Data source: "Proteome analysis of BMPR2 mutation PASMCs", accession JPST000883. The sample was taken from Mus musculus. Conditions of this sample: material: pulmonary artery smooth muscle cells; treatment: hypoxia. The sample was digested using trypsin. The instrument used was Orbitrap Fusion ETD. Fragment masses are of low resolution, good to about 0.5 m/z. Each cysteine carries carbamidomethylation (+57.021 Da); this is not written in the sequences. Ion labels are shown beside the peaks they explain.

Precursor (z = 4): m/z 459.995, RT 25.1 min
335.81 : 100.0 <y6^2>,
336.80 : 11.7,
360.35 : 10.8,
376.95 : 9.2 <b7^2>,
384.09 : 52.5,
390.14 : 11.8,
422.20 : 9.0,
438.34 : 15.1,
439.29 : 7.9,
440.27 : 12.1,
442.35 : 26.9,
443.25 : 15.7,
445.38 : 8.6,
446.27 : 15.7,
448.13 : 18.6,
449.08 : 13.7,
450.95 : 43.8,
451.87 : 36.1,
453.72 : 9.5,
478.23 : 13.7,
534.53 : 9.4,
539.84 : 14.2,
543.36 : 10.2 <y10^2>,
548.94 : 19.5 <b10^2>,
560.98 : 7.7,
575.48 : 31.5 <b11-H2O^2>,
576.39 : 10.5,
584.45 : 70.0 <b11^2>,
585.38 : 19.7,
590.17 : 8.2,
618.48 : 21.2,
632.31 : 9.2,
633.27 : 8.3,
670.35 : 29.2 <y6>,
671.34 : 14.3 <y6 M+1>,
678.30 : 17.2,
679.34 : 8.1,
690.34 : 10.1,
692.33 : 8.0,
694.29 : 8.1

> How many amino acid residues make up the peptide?
It contains 17 residues.

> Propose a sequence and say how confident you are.
#1 QRPASLVQDTAPAETPR (95%)

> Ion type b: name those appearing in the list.
b7, b10 and b11.

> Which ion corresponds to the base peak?
m/z 335.81, ion y6^2, the last 6 residues (PAETPR), charge 2+.